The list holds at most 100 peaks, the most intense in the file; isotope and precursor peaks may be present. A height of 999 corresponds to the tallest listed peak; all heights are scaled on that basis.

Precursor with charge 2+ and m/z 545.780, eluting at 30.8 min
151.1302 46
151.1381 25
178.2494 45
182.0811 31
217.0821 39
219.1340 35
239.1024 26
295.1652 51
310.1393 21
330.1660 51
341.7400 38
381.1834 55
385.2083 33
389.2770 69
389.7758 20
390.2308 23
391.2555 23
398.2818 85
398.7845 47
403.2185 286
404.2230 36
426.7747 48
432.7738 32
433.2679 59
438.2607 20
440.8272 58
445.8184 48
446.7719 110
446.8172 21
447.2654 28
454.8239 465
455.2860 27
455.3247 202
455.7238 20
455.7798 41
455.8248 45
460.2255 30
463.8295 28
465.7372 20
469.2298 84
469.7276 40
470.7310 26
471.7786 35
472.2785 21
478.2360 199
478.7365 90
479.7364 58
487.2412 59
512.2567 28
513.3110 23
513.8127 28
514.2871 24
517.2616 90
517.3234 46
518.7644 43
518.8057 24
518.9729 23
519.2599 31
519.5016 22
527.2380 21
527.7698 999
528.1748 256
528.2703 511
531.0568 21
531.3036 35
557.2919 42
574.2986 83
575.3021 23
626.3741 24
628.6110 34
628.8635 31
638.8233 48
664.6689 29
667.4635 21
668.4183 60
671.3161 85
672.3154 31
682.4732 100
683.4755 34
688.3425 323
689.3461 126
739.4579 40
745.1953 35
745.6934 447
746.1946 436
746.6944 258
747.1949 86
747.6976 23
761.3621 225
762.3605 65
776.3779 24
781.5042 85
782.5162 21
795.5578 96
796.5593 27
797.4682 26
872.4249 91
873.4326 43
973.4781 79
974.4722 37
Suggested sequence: KWSTANPSTV
Certainty: very high
Calculated mass: 1089.5455 Da
Intensity explained: 21%
Protein match: CLIP-associating protein 2 (CLASP2, O75122)
Residues: 338-347
Species: Homo sapiens
Precursor neutral mass: 1089.545 Da
Order not shown by the fragments: K1-W2, S3-A5, P7-S8
Identified fragments: 219.1340 y2, 403.2185 y4, 517.2616 y5, 776.3779 y8, 574.2986 b5, 688.3425 b6, 872.4249 b8, 973.4781 b9, 487.2412 b9^2, 385.2083 y4-H2O, 671.3161 b6-NH3, 478.2360 b9-H2O^2, 404.2230 y4 isotope, 478.7365 b9-H2O^2 isotope, 575.3021 b5 isotope, 672.3154 b6-NH3 isotope, 689.3461 b6 isotope, 873.4326 b8 isotope

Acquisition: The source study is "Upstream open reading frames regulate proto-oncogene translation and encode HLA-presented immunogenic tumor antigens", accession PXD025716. This one is from Homo sapiens. Sample conditions: material: CD34-enriched hematopoietic progenitor cells from mobilized blood; clinical group: benign (no hematological malignancy); extract: HLA class I peptides (W6/32 immunoaffinity); method: nano-LC-MS/MS, Orbitrap Fusion Lumos, CID, positive. No protease digestion was performed before the peptides were measured. Fragmented by CID.